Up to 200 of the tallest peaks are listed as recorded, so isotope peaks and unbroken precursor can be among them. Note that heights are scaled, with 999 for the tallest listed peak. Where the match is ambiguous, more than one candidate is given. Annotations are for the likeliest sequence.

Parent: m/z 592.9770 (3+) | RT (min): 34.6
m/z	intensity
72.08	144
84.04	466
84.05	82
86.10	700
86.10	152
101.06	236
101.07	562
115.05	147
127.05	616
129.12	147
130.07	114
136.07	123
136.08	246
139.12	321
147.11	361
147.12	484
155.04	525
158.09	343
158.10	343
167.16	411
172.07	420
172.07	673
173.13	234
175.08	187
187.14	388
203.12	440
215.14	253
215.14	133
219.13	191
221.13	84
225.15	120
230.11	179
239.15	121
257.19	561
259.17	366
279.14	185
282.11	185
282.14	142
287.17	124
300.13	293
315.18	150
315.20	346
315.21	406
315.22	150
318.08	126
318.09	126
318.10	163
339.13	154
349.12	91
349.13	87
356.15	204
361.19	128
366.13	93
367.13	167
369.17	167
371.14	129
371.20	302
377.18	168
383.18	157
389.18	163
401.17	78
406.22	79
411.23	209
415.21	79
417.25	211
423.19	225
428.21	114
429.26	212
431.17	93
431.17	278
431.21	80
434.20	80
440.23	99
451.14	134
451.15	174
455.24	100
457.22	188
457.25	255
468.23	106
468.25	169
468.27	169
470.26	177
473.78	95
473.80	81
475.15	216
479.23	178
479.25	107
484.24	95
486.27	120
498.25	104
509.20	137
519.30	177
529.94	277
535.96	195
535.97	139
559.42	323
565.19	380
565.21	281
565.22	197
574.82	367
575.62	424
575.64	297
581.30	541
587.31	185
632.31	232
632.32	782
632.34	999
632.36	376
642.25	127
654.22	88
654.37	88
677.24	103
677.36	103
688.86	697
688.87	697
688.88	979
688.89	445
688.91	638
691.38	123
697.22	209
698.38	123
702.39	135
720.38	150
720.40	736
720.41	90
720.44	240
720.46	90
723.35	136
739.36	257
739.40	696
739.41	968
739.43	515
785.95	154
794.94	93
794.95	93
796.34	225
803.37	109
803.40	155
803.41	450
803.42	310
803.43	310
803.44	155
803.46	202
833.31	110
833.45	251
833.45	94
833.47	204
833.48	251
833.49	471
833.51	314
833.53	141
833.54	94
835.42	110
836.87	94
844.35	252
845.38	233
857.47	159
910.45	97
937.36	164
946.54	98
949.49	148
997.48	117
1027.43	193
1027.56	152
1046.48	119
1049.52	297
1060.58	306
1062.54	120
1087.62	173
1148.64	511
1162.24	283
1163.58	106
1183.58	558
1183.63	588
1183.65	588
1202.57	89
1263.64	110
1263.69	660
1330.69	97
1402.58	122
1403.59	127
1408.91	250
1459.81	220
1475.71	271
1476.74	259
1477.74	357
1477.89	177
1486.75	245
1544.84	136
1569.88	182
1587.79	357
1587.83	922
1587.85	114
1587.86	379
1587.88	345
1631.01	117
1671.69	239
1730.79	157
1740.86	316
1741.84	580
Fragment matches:
| m/z | ion |
|---|---|
| 315.20 | y3 +PAK |
| 720.40 | y6 +KYN |
| 833.49 | y7 +L |
| 417.25 | y7^2 |
| 473.80 | y8^2 +I |
| 1148.64 | y10 +SD |
| 574.82 | y10^2 |
| 1263.64 | y11 +D |
| 632.34 | y11^2 |
| 688.87 | y12^2 +L |
| 739.40 | y13^2 +T |
| 803.42 | y14^2 +Q |
| 535.96 | y14^3 |
| 172.07 | b2 +GN |
| 300.13 | b3 +Q |
| 101.06 | y2-NH3^2 |
| 1587.83 | y14-H2O |
| 155.04 | b2-NH3 |
| 723.35 | b13-NH3^2 |
| 318.09 | internal-DSD |
| 431.17 | internal-LDSD |
| 84.04 | imm(Q-NH3) |
| 86.10 | imm(L/I) |
| 136.08 | imm(Y) |
Potential peptides: {"GNQTLDSDILKYNPAK": "99%"}
Molecular formula: C77H125N21O27
Theoretical neutral mass: 1775.9054 Da
Precursor mass error: +2.1 ppm
Share of listed intensity explained: 20%
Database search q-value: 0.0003
Residues whose order the peaks leave open: G1-N2, S7-D8, K11-N13, P14-K16

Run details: The sample under study is from Streptomyces globisporus. Sample details: strain: M1 (rhizosphere isolate); material: mycelium (intracellular proteins); time: 3 days; extract: tryptic/Lys-C peptides of TCA-precipitated protein. Proteins were proteolysed with trypsin. Instrument used: TripleTOF 5600.